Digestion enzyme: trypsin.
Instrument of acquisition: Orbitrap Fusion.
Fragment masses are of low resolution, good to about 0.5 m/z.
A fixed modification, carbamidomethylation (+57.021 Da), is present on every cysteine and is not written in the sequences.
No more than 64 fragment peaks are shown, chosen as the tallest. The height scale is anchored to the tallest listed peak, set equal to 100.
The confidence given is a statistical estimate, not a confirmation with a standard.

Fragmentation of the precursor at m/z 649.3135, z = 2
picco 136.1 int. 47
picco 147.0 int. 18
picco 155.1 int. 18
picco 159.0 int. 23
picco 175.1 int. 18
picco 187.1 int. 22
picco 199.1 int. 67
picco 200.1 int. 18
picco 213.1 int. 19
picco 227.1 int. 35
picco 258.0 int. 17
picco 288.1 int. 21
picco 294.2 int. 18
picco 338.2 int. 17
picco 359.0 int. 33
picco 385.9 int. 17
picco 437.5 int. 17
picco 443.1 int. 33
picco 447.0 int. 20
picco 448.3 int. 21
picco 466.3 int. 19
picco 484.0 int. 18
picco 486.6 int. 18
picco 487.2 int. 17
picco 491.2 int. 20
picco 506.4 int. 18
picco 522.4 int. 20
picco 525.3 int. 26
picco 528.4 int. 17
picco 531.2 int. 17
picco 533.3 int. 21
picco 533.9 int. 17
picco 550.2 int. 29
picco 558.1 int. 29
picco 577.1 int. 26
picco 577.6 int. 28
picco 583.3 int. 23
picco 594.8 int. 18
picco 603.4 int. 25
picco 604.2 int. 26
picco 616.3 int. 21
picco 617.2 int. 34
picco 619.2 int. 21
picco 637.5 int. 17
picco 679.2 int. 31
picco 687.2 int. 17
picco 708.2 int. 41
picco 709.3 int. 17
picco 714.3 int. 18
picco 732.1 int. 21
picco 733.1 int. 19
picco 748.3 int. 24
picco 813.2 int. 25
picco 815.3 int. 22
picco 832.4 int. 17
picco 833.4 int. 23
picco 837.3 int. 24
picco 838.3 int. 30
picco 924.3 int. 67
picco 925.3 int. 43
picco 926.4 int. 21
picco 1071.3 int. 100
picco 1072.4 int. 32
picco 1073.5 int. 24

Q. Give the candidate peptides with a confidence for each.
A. LIFSEASQSCR (0.99)

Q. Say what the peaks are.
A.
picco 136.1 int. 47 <unknown>
picco 147.0 int. 18 <unknown>
picco 155.1 int. 18 <unknown>
picco 159.0 int. 23 <unknown>
picco 175.1 int. 18 <y1>
picco 187.1 int. 22 <unknown>
picco 199.1 int. 67 <a2>
picco 200.1 int. 18 <unknown>
picco 213.1 int. 19 <unknown>
picco 227.1 int. 35 <b2>
picco 258.0 int. 17 <unknown>
picco 288.1 int. 21 <unknown>
picco 294.2 int. 18 <unknown>
picco 338.2 int. 17 <unknown>
picco 359.0 int. 33 <unknown>
picco 385.9 int. 17 <unknown>
picco 437.5 int. 17 <unknown>
picco 443.1 int. 33 <b4-18>
picco 447.0 int. 20 <unknown>
picco 448.3 int. 21 <unknown>
picco 466.3 int. 19 <unknown>
picco 484.0 int. 18 <unknown>
picco 486.6 int. 18 <unknown>
picco 487.2 int. 17 <unknown>
picco 491.2 int. 20 <unknown>
picco 506.4 int. 18 <unknown>
picco 522.4 int. 20 <unknown>
picco 525.3 int. 26 <unknown>
picco 528.4 int. 17 <unknown>
picco 531.2 int. 17 <unknown>
picco 533.3 int. 21 <unknown>
picco 533.9 int. 17 <unknown>
picco 550.2 int. 29 <y4>
picco 558.1 int. 29 <unknown>
picco 577.1 int. 26 <unknown>
picco 577.6 int. 28 <unknown>
picco 583.3 int. 23 <unknown>
picco 594.8 int. 18 <unknown>
picco 603.4 int. 25 <unknown>
picco 604.2 int. 26 <unknown>
picco 616.3 int. 21 <unknown>
picco 617.2 int. 34 <unknown>
picco 619.2 int. 21 <y5-18>
picco 637.5 int. 17 <unknown>
picco 679.2 int. 31 <unknown>
picco 687.2 int. 17 <unknown>
picco 708.2 int. 41 <y6>
picco 709.3 int. 17 <y6 isotope>
picco 714.3 int. 18 <unknown>
picco 732.1 int. 21 <unknown>
picco 733.1 int. 19 <unknown>
picco 748.3 int. 24 <b7>
picco 813.2 int. 25 <unknown>
picco 815.3 int. 22 <unknown>
picco 832.4 int. 17 <unknown>
picco 833.4 int. 23 <unknown>
picco 837.3 int. 24 <y7>
picco 838.3 int. 30 <unknown>
picco 924.3 int. 67 <y8>
picco 925.3 int. 43 <y8 isotope>
picco 926.4 int. 21 <unknown>
picco 1071.3 int. 100 <y9>
picco 1072.4 int. 32 <y9 isotope>
picco 1073.5 int. 24 <unknown>

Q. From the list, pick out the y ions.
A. y1, y4, y6, y7, y8 and y9.